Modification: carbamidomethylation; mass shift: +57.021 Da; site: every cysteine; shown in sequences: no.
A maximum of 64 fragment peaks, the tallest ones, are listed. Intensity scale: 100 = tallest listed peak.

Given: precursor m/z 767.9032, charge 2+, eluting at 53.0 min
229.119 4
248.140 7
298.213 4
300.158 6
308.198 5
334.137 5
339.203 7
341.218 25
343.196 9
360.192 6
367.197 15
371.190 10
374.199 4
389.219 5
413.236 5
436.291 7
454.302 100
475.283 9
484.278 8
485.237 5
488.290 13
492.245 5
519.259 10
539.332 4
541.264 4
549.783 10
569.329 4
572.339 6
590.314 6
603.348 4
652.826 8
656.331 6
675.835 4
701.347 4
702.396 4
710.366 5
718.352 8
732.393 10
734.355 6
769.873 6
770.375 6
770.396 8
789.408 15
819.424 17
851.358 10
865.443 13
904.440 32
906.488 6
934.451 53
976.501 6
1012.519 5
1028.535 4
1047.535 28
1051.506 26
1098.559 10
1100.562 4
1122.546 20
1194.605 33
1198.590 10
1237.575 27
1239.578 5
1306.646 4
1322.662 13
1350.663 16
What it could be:
- LVQFIDSYDPPLK (0.90)
Modified residues: none | Monoisotopic mass: 1533.8079 Da | Precursor error: -10.4 ppm | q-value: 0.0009 | Observed mass: 1533.792 Da | Residues the ladder does not order: L1-V2, P10-K13
Assigned peaks:
* 454.30 = y4
* 569.33 = y5
* 732.39 = y6
* 819.42 = y7
* 934.45 = y8
* 1047.54 = y9
* 1194.61 = y10
* 1322.66 = y11
* 341.22 = b3
* 488.29 = b4
* 436.29 = y4-H2O
* 652.83 = y11-H2O++
* 229.12 = internal ID
* 308.20 = internal PPL
* 389.22 = internal QFI

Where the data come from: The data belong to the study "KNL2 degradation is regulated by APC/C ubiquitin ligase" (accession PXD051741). The sample was sourced from Arabidopsis thaliana. The sample: extract: IgG bead affinity purification, in-gel tryptic digest. Peptides were produced with trypsin as the protease. What were the spectra measured on? maXis.